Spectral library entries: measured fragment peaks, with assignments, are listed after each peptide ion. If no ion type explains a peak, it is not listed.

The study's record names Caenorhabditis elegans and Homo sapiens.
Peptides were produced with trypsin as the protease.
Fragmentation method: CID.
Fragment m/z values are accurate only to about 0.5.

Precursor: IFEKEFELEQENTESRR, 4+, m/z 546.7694
233.06=0.11 = a2
261.16=0.08 = b2
421.27=0.12 = y10+++
446.23=0.09 = y7++
599.18=0.08 = y14+++
631.34=0.32 = y10++
642.18=0.97 = y15+++
691.23=1.00 = y16+++
696.00=0.05 = y11++
Reliability: 0.99